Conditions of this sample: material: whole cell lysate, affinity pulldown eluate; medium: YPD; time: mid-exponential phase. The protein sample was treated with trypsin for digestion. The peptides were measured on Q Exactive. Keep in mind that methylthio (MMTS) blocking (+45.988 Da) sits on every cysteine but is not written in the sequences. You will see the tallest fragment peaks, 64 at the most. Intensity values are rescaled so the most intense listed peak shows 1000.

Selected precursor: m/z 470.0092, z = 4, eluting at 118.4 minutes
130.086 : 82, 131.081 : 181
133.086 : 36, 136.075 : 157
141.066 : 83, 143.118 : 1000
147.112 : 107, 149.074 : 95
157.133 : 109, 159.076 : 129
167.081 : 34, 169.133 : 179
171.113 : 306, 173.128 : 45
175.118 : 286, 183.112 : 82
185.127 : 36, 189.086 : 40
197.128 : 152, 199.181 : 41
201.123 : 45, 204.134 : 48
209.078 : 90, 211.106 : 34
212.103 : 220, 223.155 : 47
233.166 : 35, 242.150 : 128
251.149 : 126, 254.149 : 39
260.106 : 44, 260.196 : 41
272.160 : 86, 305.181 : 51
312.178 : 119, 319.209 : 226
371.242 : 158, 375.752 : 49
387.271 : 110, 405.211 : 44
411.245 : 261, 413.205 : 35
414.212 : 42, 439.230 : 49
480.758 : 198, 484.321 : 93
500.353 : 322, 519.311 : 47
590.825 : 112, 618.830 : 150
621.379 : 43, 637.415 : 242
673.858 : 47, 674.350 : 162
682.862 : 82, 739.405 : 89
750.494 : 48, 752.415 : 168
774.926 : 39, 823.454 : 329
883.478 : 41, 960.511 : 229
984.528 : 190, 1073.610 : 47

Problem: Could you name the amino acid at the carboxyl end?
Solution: Arginine, i.e. R.

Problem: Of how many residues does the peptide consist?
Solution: 17 residues in total.

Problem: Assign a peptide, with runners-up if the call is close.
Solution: GIASALQYLHANNIVHR
Reliability: firm, 99%
Not ruled out: nothing close

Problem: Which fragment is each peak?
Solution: 175.118 y1 +R | 312.178 y2 +H | 411.245 y3 +V | 752.415 y6 +NNI | 823.454 y7 +A | 960.511 y8 +H | 480.758 y8 2+ | 618.830 y10 2+ +YL | 682.862 y11 2+ +Q | 739.405 y12 2+ +L | 774.926 y13 2+ +A | 171.113 b2 +GI | 242.150 b3 +A | 674.350 y11-NH3 2+ | 143.118 a2 | 131.081 AS-CO internal | 141.066 AS-H2O internal | 157.133 IA-CO internal | 159.076 AS internal | 185.127 IA internal | 223.155 LH-CO internal | 251.149 LH internal | 254.149 IAS-H2O internal | 272.160 IAS internal | 405.211 LQY internal | 414.212 YLH internal | 136.075 Imm-Y